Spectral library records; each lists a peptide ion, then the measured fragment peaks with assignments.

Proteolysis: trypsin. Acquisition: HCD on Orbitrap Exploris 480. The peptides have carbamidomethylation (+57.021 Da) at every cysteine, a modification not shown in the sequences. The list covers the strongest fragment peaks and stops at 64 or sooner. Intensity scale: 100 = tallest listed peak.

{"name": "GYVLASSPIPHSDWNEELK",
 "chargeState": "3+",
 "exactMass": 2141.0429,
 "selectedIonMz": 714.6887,
 "mzs": [129.103,130.088,136.077,147.114,157.135,179.682,183.151,185.094,185.130,185.166,193.098,207.126,211.146,213.162,221.093,221.106,235.120,239.499,254.116,260.199,263.142,272.125,275.141,280.168,298.179,320.162,341.185,357.216,371.230,377.221,385.210,391.200,437.181,456.251,551.322,579.271,579.770,584.262,618.790,619.290,627.794,632.330,732.865,737.308,776.379,818.411,820.401,855.416,866.348,911.960,933.433,995.393,1002.455,1020.469,1108.483,1109.472,1157.537,1236.562,1237.567,1238.591,1254.583,1464.732,1465.722,1911.722],
 "intensities": [14,10,39,20,8,5,40,7,11,18,89,7,12,12,100,5,19,5,14,19,5,7,11,6,5,69,5,6,6,6,5,7,7,8,5,9,10,7,6,7,57,5,16,5,7,17,6,25,7,13,8,9,5,36,12,5,9,8,11,5,82,7,9,5],
 "ion": ["y1-H2O+","y1-NH3+","imm. Y","y1+","int. LA-CO","","int. PI-CO","int. SP","int. LA","int. VL-CO","a2+","int. PH-CO","int. PI","int. VL","b2+","","int. PH","","int. SSP-H2O","y2+","int. YV","int. SSP","","int. SPI-H2O","int. SPI","b3+","","","y3-H2O+","","int. SSPI","","int. PHSD","","","y9++","y9++ iso1","","y10-H2O++","y10-H2O++ iso1","y10++","y5+","y12++","int. PHSDWN","y13++","y6+","","y15++","","y16++","y7+","","y8-H2O+","y8+","","","y9+","y10-H2O+","y10-NH3+","","y10+","y12+","",""]}
Match probability: 99%

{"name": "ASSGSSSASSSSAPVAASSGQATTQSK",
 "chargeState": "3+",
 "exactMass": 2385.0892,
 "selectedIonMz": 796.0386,
 "mzs": [141.103,147.114,148.933,152.624,159.078,161.441,167.072,169.135,190.852,197.130,200.104,212.105,230.116,234.147,268.168,285.121,292.804,313.155,339.205,356.195,357.216,362.206,384.192,463.254,474.192,477.196,489.079,518.717,519.218,546.220,564.245,564.299,567.245,576.248,599.248,625.787,635.339,658.345,667.347,668.298,704.289,722.305,732.312,763.405,773.329,820.421,896.379,907.455,936.271,947.373,951.164,958.468,965.388,971.432,994.490,1003.430,1018.414,1036.428,1054.428,1065.523,1136.560,1332.691,2341.238],
 "intensities": [7,19,7,7,18,7,8,53,8,29,9,15,10,23,39,8,8,12,10,10,9,9,10,34,9,10,11,17,21,11,8,38,15,34,18,12,47,8,11,13,10,10,9,19,8,71,12,66,8,12,9,9,17,25,100,56,24,33,42,56,59,33,9],
 "ion": ["","y1+","","","b2+","","","int. PV-CO","","int. PV","int. QA","int. TQ-H2O","int. TQ","y2+","int. APV","b4-H2O+","","","int. APVA","","","y3+","","y4+","","b6+","","","","b7-H2O+","","y5+","","","","","y6+","","","","b9-H2O+","b9+","","y7+","","y8+","b11+","y9+","","","","","b12-H2O+","","y10+","","","b13-H2O+","b13+","y11+","y12+","y14+",""]}
Match probability: 99%

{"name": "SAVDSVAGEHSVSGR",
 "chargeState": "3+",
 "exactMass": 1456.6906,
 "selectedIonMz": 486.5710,
 "mzs": [131.082,143.119,159.077,159.114,161.369,169.099,171.115,175.073,175.120,185.057,187.110,203.068,213.125,214.076,215.104,256.131,258.147,272.555,272.614,284.126,287.526,302.136,312.667,319.175,321.652,321.671,330.016,355.201,373.174,383.196,386.194,395.168,406.200,414.703,418.244,441.219,450.222,450.260,469.280,499.759,505.277,534.272,543.275,553.280,591.783,600.789,604.275,604.611,641.319,642.336,650.323,675.951,714.291,746.628,771.379,828.402,881.432,882.413,899.439,998.508,1085.540,1119.408,1232.727],
 "intensities": [100,12,52,16,3,5,8,4,6,3,12,10,6,3,14,3,7,2,2,29,3,21,3,14,3,16,3,4,5,3,3,3,4,15,8,9,59,4,3,13,29,4,25,3,10,39,4,6,4,40,14,3,2,3,11,58,5,4,63,8,5,3,2],
 "ion": ["a2+","int. AV-CO","b2+","int. SV-CO","","int. SV-H2O","int. AV","int. DS-CO","y1+","int. DS-H2O","int. SV","int. DS","","","int. VD","","b3+","","","int. VDS-H2O","","int. VDS","y6-H2O++","y3+","","y6++","","","b4+","","y7++","int. AGEH","","y8++","y4+","y9-H2O++","y9++","","","y10++","y5+","y11-H2O++","y11++","","y12-H2O++","y12++","","","y13-H2O++","y6+","y13++","","","","y7+","y8+","y9-H2O+","y9-NH3+","y9+","y10+","y11+","",""]}
Match probability: 99%

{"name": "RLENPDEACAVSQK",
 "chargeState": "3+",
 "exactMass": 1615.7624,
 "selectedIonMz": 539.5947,
 "mzs": [128.108,129.103,130.087,133.044,138.092,147.114,155.119,173.130,183.114,185.093,186.125,187.145,201.125,213.088,215.140,216.099,226.156,232.076,240.135,244.167,258.147,275.173,296.199,301.153,324.121,331.146,342.132,346.675,354.672,362.205,370.174,372.263,388.185,399.237,461.275,485.285,487.254,496.255,513.281,532.312,550.805,600.342,608.319,630.350,642.830,651.835,692.344,699.374,708.380,725.363,745.378,758.901,763.383,816.415,826.413,854.406,892.425,897.450,915.484,925.443,1059.503,1100.605,1172.587,1302.660],
 "intensities": [27,65,5,16,6,16,6,56,11,5,23,37,44,24,9,8,16,10,7,58,13,6,6,6,7,6,8,6,7,38,6,9,7,19,19,6,12,6,100,26,18,7,10,10,7,57,34,6,28,39,13,22,21,37,6,29,13,6,34,13,10,5,6,9],
 "ion": ["","y1-H2O+","y1-NH3+","imm. C(cam)","y2++","y1+","","","","","","","","","","","","","","","y2-NH3+","y2+","","","int. PDE-H2O","int. CAV","int. PDE","y6++","b6-NH3++","y3+","","","","b3+","y4+","a4+","","b4-NH3+","b4+","y5+","","","","","","","y6+","","","b6+","y7-H2O+","","y7+","","a7+","b7+","y8+","a8+","","b8+","","","",""]}
Match probability: 99%